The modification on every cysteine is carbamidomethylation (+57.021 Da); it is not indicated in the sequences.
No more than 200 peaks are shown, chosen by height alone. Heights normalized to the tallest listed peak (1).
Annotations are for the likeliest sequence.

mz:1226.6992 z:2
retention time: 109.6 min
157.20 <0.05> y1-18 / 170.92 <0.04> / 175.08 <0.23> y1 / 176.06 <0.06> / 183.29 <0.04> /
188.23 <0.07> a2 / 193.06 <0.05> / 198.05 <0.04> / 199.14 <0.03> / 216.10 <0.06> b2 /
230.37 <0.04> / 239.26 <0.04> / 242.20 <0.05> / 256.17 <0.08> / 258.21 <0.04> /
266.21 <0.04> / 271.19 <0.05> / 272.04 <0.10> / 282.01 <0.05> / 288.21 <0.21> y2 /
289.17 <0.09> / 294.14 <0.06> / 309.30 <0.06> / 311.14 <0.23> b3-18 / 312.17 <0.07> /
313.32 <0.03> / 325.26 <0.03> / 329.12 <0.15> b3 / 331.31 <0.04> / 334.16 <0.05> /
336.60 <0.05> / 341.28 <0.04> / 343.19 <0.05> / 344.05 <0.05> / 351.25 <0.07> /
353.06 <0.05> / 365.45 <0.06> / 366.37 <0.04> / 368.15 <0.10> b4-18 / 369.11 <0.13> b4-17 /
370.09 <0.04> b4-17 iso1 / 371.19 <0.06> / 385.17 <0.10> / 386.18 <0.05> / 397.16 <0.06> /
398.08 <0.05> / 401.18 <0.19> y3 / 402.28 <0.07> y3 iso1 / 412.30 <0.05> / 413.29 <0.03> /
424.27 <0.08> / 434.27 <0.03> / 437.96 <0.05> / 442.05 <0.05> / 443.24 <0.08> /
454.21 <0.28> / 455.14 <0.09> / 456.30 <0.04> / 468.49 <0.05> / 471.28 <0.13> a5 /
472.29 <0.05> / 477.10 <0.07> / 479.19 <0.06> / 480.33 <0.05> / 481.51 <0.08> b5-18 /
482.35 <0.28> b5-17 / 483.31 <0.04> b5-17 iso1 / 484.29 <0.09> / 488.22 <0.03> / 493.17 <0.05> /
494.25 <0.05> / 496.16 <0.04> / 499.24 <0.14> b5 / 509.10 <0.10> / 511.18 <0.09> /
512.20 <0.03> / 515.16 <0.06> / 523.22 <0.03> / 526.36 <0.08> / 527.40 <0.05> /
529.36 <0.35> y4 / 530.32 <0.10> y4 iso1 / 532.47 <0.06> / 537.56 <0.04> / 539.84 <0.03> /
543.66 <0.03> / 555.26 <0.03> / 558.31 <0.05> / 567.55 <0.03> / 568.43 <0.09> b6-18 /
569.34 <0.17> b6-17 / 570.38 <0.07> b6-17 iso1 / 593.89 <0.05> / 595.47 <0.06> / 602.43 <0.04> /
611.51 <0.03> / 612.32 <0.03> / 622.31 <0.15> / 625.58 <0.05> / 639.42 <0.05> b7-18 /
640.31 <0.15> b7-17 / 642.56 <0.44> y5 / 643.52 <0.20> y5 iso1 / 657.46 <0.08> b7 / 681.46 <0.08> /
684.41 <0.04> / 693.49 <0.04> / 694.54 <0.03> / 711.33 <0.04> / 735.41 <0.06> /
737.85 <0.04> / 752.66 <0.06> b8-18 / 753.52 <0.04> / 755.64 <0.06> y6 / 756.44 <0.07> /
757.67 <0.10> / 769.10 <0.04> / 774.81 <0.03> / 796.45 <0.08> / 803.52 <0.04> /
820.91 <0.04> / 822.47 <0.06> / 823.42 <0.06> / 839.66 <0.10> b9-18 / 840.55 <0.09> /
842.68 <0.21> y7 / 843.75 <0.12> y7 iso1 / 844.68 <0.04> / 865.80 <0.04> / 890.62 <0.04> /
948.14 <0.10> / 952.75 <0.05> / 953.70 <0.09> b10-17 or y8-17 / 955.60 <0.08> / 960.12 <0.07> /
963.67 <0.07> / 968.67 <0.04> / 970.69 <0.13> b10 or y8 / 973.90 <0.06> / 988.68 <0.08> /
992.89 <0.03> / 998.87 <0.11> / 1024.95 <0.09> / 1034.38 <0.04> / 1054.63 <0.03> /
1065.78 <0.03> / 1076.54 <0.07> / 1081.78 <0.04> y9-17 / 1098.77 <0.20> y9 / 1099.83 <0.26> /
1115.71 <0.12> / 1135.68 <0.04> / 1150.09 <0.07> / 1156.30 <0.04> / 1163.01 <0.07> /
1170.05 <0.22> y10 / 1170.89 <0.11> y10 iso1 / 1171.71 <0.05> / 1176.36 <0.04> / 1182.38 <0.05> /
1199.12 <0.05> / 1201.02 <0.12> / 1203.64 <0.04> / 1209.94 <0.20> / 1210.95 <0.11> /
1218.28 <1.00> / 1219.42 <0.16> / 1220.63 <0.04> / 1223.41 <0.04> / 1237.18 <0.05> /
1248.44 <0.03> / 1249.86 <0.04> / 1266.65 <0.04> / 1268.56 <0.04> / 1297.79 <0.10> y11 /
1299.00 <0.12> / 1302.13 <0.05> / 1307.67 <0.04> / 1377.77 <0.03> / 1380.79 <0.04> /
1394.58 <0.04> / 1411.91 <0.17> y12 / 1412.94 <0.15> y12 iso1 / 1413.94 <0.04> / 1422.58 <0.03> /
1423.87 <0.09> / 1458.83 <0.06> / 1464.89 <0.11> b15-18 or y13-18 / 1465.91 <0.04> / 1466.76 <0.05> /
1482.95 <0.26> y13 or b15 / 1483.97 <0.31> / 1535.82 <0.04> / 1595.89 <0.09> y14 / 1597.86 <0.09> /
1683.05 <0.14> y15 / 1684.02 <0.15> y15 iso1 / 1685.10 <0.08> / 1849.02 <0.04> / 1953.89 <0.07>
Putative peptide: QSLGISALSLANQAQQSILQLLR 99%
Modifications: none | Precursor mass error: +1.2 ppm | Explained intensity: 38% | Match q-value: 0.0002 | Neutral mass: 2451.384 Da

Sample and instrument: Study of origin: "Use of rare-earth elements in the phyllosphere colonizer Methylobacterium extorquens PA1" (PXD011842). Biological source: Methylorubrum extorquens PA1. Sample details: strain: PA1; material: bacterial cells. Peptides were produced with trypsin as the protease. Spectra were recorded on Orbitrap Fusion using HCD fragmentation. Low-resolution MS/MS; allow 0.5 m/z on fragment masses.